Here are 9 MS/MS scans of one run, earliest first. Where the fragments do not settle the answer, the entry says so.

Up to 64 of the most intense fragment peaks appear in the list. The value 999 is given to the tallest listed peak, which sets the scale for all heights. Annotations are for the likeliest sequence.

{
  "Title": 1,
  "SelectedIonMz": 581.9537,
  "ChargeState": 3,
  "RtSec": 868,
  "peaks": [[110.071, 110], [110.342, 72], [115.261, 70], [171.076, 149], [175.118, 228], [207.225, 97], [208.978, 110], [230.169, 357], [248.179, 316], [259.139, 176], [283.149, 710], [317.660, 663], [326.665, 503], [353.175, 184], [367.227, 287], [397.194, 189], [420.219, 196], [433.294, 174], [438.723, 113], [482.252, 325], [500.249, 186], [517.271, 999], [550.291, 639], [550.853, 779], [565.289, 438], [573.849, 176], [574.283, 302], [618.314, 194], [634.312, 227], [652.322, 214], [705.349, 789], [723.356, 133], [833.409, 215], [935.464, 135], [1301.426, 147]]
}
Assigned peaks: 110.071 H immonium, 171.076 internal T[Dehydrated]S, 175.118 y1, 230.169 cleaved tag, 259.139 y5++, 283.149 b3++, 317.660 b4-H2O++, 326.665 b4++, 353.175 y7++, 367.227 b1, 420.219 y4, 482.252 b2, 500.249 y5-NH3, 517.271 y5, 565.289 b3, 618.314 y6, 634.312 b4-H2O, 652.322 b4, 705.349 y7, 723.356 b5, 833.409 y8
Top candidate: [TMT6plex]-HDT[Dehydrated]SASTQSTPASSR
Conf.: tentative
Next best: [TMT6plex]-HDTS[Dehydrated]ASTQSTPASSR (tentative); [TMT6plex]-HD[Dehydrated]TSASTQSTPASSR (speculative)
These differ only in where the modification sits.
Protein: Spectrin beta chain, non-erythrocytic 1 (Sptbn1, Q62261)

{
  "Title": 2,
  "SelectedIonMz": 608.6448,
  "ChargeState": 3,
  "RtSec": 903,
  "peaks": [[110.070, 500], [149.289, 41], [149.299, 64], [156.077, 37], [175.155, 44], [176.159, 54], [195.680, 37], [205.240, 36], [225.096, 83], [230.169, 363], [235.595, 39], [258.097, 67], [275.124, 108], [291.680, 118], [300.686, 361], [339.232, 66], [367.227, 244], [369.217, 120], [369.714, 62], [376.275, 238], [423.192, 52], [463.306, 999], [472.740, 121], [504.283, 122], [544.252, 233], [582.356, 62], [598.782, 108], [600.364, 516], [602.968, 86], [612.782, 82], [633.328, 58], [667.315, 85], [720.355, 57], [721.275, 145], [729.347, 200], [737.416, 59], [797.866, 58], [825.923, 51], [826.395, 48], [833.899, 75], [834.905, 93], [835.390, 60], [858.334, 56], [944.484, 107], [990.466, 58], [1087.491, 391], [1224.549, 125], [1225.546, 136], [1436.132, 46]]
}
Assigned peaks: 110.070 H immonium, 225.096 internal HS, 230.169 cleaved tag, 275.124 internal HH, 291.680 y3-H2O++, 300.686 y3++, 339.232 a1, 367.227 b1, 369.217 y4++, 376.275 y1, 463.306 y2, 504.283 b2, 544.252 b7++, 582.356 y3-H2O, 600.364 y3, 602.968 precursor-NH3+++, 612.782 b8++, 633.328 b3, 729.347 y10++, 737.416 y4, 1087.491 b7, 1224.549 b8, 1225.546 b8 13C
Top candidate: [TMT6plex]-HHEDEID[Dehydrated]HHSK[TMT6plex]
Conf.: tentative
Next best: [TMT6plex]-HHED[Dehydrated]EIDHHSK[TMT6plex] (speculative)
These differ only in where the modification sits.
Protein: ATPase inhibitor, mitochondrial (Atp5if1, O35143)

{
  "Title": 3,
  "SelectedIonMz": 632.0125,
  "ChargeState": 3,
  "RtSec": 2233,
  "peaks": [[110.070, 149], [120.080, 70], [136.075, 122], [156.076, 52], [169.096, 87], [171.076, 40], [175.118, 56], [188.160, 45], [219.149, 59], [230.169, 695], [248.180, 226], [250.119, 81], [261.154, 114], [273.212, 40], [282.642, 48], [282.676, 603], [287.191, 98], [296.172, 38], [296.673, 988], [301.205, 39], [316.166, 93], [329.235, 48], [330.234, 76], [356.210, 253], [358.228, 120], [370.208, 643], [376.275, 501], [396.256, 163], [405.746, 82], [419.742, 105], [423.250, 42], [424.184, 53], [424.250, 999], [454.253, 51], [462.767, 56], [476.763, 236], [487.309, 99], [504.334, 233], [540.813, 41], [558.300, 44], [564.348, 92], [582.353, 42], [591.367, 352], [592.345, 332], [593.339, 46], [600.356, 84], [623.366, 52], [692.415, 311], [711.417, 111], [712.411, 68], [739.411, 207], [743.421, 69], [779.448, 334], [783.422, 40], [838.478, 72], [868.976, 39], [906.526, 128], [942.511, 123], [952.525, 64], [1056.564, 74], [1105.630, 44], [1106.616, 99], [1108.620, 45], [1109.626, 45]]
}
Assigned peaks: 110.070 H immonium, 120.080 F immonium, 136.075 Y immonium, 169.096 internal PA, 230.169 cleaved tag, 261.154 b3++, 287.191 b1, 296.673 b4++, 316.166 internal PAF, 370.208 b5++, 376.275 y1, 396.256 a2, 419.742 b6++, 424.250 b2, 476.763 b7++, 487.309 y2-NH3, 504.334 y2, 558.300 b8++, 564.348 a4, 591.367 y3, 592.345 b4, 692.415 y4, 711.417 a5, 739.411 b5, 779.448 y5, 838.478 b6, 942.511 y6, 952.525 b7, 1056.564 y7
Top candidate: [TMT6plex]-GHPAFVNYSTSQK[TMT6plex]
Conf.: firm
Monoisotopic mass: 1893.0150 Da

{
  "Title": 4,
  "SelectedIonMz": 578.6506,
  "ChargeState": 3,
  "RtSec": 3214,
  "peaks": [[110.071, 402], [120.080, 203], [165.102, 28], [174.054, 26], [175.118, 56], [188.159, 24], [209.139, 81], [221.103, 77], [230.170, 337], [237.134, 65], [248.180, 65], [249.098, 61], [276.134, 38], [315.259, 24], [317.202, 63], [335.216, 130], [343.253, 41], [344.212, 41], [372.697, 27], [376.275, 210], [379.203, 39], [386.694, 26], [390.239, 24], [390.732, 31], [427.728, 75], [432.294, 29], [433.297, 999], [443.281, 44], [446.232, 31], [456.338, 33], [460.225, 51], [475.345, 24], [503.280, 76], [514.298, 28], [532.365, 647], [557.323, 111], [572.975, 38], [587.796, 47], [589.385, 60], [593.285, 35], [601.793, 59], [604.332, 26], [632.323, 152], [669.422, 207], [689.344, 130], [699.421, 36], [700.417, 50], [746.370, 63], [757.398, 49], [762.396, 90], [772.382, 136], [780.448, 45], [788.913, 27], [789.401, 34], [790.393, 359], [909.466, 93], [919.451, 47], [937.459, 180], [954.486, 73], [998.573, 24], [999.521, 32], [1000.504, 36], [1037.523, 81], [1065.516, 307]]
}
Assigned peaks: 110.071 H immonium, 120.080 F immonium, 209.139 internal HV-CO, 230.170 cleaved tag, 237.134 internal HV, 276.134 internal FQ, 317.202 b1, 335.216 y4++, 376.275 y1, 390.732 y5-NH3++, 433.297 y2, 503.280 b2, 514.298 y7-H2O++, 532.365 y3, 572.975 precursor-NH3+++, 593.285 b8-NH3++, 601.793 b8++, 604.332 a3, 632.323 b3, 669.422 y4, 689.344 b4, 762.396 a5, 772.382 b5-H2O, 780.448 y5-NH3, 790.393 b5, 909.466 a6, 919.451 b6-H2O, 937.459 b6, 1037.523 a7, 1065.516 b7
Top candidate: [TMT6plex]-SWEGTFQHVGK[TMT6plex]
Conf.: firm
Monoisotopic mass: 1732.9302 Da | Protein: Elongation factor 1-gamma (Eef1g, Q9D8N0)

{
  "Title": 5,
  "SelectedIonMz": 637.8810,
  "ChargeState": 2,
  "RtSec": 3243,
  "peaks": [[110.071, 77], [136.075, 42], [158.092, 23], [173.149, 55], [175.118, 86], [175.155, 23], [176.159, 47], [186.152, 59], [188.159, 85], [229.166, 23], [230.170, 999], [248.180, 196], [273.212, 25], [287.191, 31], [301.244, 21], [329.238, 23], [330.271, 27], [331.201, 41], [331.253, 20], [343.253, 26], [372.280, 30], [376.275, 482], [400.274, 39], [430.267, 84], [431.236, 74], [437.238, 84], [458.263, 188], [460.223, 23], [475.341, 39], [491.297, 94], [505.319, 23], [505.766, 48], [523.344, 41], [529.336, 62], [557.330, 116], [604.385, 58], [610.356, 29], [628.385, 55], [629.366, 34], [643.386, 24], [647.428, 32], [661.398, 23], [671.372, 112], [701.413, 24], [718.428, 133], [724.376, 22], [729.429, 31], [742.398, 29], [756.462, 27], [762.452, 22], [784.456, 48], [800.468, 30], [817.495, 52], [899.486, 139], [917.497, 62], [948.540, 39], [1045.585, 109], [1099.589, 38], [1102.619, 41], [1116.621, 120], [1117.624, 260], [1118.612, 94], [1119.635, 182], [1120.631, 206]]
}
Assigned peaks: 230.170 cleaved tag, 376.275 y1, 430.267 a2, 458.263 b2, 491.297 y2, 529.336 a3, 557.330 b3, 604.385 y3, 629.366 precursor-NH3++, 671.372 b4, 718.428 y4, 756.462 a5, 784.456 b5, 800.468 y5-NH3, 817.495 y5, 899.486 b6, 948.540 y6
Top candidate: [TMT6plex]-PMVNLDK[TMT6plex]
Conf.: firm
Monoisotopic mass: 1273.7470 Da

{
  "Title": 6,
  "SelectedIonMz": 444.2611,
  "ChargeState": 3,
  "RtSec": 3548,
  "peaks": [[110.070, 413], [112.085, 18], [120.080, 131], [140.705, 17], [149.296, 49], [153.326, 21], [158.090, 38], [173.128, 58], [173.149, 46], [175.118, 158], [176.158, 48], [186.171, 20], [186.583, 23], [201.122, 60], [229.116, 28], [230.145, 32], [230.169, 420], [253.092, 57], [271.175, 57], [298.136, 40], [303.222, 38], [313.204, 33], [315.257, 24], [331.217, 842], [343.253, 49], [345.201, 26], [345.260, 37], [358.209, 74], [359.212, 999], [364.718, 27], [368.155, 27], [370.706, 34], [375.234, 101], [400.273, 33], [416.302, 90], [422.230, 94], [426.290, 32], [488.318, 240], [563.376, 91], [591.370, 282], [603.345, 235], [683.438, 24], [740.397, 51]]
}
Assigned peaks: 110.070 H immonium, 112.085 R-NH3 immonium, 120.080 F immonium, 158.090 y1-NH3, 173.128 internal IS-CO, 175.118 y1, 201.122 internal IS, 229.116 internal DI, 230.169 cleaved tag, 253.092 internal HD, 271.175 y2-NH3, 303.222 a1, 331.217 b1, 358.209 y3-NH3, 364.718 b4++, 370.706 y6++, 375.234 y3, 416.302 a2, 422.230 b5++, 426.290 b2-H2O, 488.318 y4, 563.376 a3, 591.370 b3, 603.345 y5, 740.397 y6
Top candidate: [TMT6plex]-TIFHDISLR
Conf.: firm
Monoisotopic mass: 1329.7608 Da

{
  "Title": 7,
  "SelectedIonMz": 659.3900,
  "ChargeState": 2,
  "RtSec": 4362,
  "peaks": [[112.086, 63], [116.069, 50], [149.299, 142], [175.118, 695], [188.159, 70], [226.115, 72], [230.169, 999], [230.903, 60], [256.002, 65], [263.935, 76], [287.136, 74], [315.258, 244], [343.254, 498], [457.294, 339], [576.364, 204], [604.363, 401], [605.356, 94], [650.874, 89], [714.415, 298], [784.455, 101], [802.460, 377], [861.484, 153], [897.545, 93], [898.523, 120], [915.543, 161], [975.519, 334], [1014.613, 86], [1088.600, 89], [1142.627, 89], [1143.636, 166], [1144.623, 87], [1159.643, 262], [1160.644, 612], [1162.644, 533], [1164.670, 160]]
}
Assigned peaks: 112.086 R-NH3 immonium, 175.118 y1, 230.169 cleaved tag, 287.136 y2-NH3, 315.258 a1, 343.254 b1, 457.294 b2, 576.364 a3, 604.363 b3, 650.874 precursor-NH3++, 714.415 y6, 784.455 b5-H2O, 802.460 b5, 861.484 y7, 897.545 b6-H2O, 898.523 b6-NH3, 915.543 b6, 975.519 y8, 1014.613 b7
Top candidate: [TMT6plex]-LNFPTIVER
Conf.: firm
Monoisotopic mass: 1316.7655 Da

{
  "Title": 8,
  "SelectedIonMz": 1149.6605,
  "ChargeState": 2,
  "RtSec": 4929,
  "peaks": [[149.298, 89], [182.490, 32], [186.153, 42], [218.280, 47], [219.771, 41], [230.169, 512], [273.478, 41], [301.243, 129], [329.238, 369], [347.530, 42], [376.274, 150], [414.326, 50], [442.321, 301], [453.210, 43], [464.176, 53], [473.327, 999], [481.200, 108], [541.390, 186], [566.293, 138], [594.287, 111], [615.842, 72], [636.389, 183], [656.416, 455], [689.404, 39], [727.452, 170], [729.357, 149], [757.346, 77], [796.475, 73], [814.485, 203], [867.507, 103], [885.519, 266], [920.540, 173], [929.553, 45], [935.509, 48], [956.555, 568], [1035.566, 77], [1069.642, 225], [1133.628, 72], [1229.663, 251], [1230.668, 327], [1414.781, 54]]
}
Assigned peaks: 230.169 cleaved tag, 301.243 a1, 329.238 b1, 376.274 y1, 414.326 a2, 442.321 b2, 473.327 y2, 481.200 internal PPDGN, 541.390 b3, 594.287 internal PPDGNL, 636.389 y3, 656.416 b4, 727.452 b5, 796.475 b6-H2O, 814.485 b6, 867.507 b7-H2O, 885.519 b7, 920.540 y6, 956.555 b8, 1035.566 y7, 1069.642 b9, 1229.663 y9, 1230.668 y9 13C
Top candidate: [TMT6plex]-VLVDASAALPPDGNLYPK[TMT6plex]
Conf.: firm
Monoisotopic mass: 2297.3037 Da | Protein: Syntenin-1 (Sdcbp, O08992)

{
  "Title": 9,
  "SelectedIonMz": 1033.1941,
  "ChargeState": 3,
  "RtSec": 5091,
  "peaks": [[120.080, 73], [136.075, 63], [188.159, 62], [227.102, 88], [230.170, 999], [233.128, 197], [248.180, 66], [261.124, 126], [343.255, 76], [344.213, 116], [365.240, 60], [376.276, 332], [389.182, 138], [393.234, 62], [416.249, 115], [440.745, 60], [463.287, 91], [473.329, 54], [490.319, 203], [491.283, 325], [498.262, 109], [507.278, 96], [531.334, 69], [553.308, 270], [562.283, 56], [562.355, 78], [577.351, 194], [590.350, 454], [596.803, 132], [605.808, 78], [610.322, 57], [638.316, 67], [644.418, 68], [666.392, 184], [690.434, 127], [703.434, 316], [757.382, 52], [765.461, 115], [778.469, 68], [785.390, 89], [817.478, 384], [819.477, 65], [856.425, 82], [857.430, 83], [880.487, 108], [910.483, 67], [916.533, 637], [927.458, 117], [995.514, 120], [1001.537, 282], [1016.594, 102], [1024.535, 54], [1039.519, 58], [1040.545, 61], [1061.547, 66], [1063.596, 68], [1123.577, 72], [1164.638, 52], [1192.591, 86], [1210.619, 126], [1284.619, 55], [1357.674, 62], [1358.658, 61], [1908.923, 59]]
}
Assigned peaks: 120.080 F immonium, 136.075 Y immonium, 230.170 cleaved tag, 376.276 y1, 389.182 internal PYQ, 416.249 b1, 440.745 b5++, 490.319 y2, 498.262 b6++, 553.308 b2, 577.351 y3, 596.803 b8-H2O++, 605.808 b8++, 666.392 b3, 690.434 y4, 765.461 b4, 819.477 y5, 880.487 b5, 916.533 y6, 995.514 b6, 1063.596 y7, 1123.577 b7, 1164.638 y8, 1192.591 b8-H2O, 1357.674 b9
Top candidate: [TMT6plex]-WHIVDDQSFPYQSTTFPELSNK[TMT6plex]
Conf.: firm
Monoisotopic mass: 3096.5598 Da | Protein: Beta-hexosaminidase subunit beta (Hexb, P20060)

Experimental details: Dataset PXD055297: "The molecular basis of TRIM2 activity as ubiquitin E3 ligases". Species listed for the study: Homo sapiens and Mus musculus. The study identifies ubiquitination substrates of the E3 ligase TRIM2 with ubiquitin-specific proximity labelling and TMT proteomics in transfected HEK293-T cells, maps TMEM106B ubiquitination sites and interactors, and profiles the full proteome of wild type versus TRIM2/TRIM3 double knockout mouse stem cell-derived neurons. Recorded for this sample: method: TMT isobaric labelling, high pH reversed-phase fractionation, nanoLC-MS/MS DDA; fraction: fraction 3. enzyme=trypsin. The experiment used HCD for fragmentation.